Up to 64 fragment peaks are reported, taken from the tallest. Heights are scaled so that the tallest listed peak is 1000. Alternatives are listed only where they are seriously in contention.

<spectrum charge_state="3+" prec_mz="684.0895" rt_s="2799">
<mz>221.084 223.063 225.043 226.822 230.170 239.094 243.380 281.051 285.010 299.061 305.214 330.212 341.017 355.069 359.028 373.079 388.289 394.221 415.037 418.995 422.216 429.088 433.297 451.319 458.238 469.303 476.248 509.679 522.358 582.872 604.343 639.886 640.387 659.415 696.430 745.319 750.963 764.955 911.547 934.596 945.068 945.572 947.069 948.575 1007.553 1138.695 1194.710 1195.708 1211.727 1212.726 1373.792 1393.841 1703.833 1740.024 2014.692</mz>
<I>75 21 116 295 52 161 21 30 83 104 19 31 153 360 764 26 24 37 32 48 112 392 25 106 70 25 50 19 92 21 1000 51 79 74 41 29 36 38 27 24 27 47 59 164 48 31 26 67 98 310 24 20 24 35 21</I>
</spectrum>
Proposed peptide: [TMTpro]-K[TMTpro]AELGGNIHAK[TMTpro] (confidence 0.90)
Modified residues: a TMTpro tag on the N-terminus, a TMTpro tag on K1 and a TMTpro tag on K11 | Molecular formula: C73[13C]21H159N19[15N]6O24 | Calculated monoisotopic mass: 2049.2516 Da | Explained intensity: 10% | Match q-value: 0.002 | Observed mass: 2049.247 Da | Residues the ladder does not order: K1-E3, L4-G6
Peak labels:
y1: 451.319
y2: 522.358
b7++ iso1: 640.387
y3: 659.415
b7++: 639.886
b8++: 696.430
b9++: 764.955
y3++: 330.212
b3++: 469.303
b6++: 582.872
cleaved tag: 305.214

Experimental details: Digestion was done with trypsin. The mass spectrometer used for acquisition was Orbitrap Fusion Lumos.